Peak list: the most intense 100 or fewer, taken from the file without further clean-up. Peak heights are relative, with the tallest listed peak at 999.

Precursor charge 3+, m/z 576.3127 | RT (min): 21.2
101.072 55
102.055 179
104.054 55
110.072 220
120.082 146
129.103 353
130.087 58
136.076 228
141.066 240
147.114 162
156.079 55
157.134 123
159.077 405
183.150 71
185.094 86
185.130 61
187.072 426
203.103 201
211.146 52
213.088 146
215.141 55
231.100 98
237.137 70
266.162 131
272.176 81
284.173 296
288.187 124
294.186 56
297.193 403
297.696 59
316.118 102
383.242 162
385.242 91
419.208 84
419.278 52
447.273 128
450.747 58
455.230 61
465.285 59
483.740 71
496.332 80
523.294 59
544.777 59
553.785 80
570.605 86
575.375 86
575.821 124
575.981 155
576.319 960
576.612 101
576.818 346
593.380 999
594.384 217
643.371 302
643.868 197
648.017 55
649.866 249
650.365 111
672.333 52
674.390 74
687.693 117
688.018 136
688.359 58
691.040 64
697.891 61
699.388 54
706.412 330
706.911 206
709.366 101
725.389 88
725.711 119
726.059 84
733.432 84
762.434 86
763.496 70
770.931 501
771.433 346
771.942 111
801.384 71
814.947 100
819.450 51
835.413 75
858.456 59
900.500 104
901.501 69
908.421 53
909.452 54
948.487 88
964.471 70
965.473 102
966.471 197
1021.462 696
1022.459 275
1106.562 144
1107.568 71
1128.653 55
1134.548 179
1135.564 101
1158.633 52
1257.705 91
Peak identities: 147.114 [y1 +K] | 284.173 [y2 +H] | 383.242 [y3 +V] | 496.332 [y4 +I] | 593.380 [y5 +P] | 297.193 [y5^2] | 763.496 [y7 +GI] | 649.866 [y11^2] | 706.412 [y12^2 +I] | 770.931 [y13^2 +E] | 187.072 [b2 +GE] | 316.118 [b3 +E] | 672.333 [b6 +ISR] | 801.384 [b7 +E] | 1021.462 [b9 +YG] | 1134.548 [b10 +I] | 129.103 [y1-H2O] | 130.087 [y1-NH3] | 266.162 [y2-H2O] | 697.891 [y12-NH3^2] | 159.077 [a2] | 183.150 [int(IP-CO)] | 211.146 [int(IP)] | 237.137 [int(VH)] | 447.273 [int(PIVH)] | 102.055 [Imm-E] | 110.072 [Imm-H] | 136.076 [Imm-Y] | 297.696 [y5^2+i] | 594.384 [y5+i] | 650.365 [y11^2+i] | 706.911 [y12^2+i] | 771.433 [y13^2+i] | 1022.459 [b9+i]
ID: GEEISREYGIPIVHK
Probability: 0.99
Modified residues: none | Elemental formula: C77H123N21O24 | Theoretical neutral mass: 1725.9050 Da | Mass error: +6.5 ppm | Share of listed intensity explained: 52% | Source protein: UPF0210 protein SAMN02745219_00114 (SAMN02745219_00114, A0A1M6AEU4) | Protein positions: 60-74 | Observed mass: 1725.916 Da | Specificity: one end was not made by the enzyme | Order not fixed by the main ion series: G1-E2, S5-R6

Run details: The specimen is from Desulfofundulus sp. TPOSR. Sample details: strain: TPOSR (DSM 110707); genome: GCF_011393055.1; material: cells; time: mid-exponential phase. The digestion used trypsin. Acquired on Orbitrap Exploris 480 with HCD.